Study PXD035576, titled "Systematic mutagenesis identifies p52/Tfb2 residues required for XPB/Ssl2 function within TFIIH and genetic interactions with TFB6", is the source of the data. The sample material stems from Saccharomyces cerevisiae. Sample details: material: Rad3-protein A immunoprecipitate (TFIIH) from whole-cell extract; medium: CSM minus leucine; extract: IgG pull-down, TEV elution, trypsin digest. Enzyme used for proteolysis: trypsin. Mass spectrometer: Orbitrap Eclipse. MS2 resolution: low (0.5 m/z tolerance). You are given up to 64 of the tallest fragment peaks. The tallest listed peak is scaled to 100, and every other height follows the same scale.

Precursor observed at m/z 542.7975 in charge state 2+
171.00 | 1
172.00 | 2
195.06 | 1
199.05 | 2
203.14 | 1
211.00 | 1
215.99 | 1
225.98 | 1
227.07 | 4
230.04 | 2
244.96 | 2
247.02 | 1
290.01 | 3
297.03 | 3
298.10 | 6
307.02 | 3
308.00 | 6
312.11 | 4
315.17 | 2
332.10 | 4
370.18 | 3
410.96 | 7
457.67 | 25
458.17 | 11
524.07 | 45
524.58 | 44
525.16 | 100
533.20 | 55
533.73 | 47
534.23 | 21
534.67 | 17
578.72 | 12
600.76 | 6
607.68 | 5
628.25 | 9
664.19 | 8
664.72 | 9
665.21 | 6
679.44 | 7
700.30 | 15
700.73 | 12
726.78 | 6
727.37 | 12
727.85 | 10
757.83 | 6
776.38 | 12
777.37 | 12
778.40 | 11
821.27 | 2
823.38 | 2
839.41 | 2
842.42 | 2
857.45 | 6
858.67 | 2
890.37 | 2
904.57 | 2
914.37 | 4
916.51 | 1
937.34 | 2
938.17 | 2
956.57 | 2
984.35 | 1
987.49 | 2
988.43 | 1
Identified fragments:
mz,ion
227.07,b2
458.17,y4
533.73,precursor-H2O++
700.30,y6
823.38,b8
937.34,b9
Shortlist:
  LLTGELVPNE (tentative)
Measured neutral mass: 1083.580 Da